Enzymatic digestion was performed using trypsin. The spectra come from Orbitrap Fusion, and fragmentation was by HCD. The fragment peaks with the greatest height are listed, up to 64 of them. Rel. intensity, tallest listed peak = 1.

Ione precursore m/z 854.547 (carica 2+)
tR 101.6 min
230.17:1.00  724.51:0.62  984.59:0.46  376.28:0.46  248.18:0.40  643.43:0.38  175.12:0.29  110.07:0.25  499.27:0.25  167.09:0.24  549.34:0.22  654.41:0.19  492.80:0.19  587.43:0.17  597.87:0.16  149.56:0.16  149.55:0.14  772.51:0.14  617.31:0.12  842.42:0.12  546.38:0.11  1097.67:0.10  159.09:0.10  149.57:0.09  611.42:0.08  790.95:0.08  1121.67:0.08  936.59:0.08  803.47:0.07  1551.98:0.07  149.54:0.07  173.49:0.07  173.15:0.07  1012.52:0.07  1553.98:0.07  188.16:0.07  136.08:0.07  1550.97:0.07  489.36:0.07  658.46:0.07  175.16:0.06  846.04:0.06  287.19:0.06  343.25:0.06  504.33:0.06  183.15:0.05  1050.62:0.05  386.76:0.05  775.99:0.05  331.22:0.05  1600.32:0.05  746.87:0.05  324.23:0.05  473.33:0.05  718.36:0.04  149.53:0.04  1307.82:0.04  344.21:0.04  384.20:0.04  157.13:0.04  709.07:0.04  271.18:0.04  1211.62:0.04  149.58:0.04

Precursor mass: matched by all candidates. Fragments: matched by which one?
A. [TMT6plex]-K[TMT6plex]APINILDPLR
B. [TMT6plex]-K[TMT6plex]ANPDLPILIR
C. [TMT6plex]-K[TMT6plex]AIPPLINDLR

B fits best.

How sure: 0.99
Assigned peaks:
175.12  y1
230.17  cleaved tag
271.18  y2-NH3
324.23  internal-LPI
492.80  b5++
549.34  b6++
587.43  b1
597.87  b7++
611.42  y5
654.41  b8++
658.46  b2
724.51  y6
772.51  b3
846.04  precursor-NH3++
936.59  y8
984.59  b5
1050.62  y9
1097.67  b6
1121.67  y10
1307.82  b8